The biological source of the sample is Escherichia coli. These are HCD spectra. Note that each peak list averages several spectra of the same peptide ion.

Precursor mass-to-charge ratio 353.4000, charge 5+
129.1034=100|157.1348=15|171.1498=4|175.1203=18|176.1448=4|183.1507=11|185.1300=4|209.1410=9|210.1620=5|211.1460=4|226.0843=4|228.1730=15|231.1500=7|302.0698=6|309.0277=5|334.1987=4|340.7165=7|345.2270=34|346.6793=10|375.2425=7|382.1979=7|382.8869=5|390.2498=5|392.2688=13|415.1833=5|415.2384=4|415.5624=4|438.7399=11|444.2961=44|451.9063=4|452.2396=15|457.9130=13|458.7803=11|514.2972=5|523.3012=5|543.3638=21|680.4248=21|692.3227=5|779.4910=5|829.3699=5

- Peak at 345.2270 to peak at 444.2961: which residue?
  For a gap of 99.0691, the match is valine (V), with residue mass 99.0684.

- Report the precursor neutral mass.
  (m/z − 1.00728) × 5 = 1761.964 Da.

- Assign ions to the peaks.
  y1 = 175.1203, y3 = 345.2270, y4 = 444.2961, y5 = 543.3638, y6 = 680.4248, y6^2+ = 340.7165, y7 = 779.4910, y7^2+ = 390.2498, y8^2+ = 458.7803, y9^2+ = 523.3012, y10^3+ = 382.8869, b2 = 228.1730, b3 = 375.2425, y9-18^2+ = 514.2972, b2-18 = 210.1620, b2-17 = 211.1460

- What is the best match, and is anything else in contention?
  * KVFQNTEHVHVVGLR | firm

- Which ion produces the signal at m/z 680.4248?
  m/z 680.4248 corresponds to y6, i.e. the last 6 residues (HVVGLR), charge 1+.

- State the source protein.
  Chromosome partition protein MukB (mukB, P22523), residues 1451 to 1465.

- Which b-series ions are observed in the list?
  b2 and b3.

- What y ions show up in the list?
  y1, y3, y4, y5, y6, y7, y8, y9 and y10.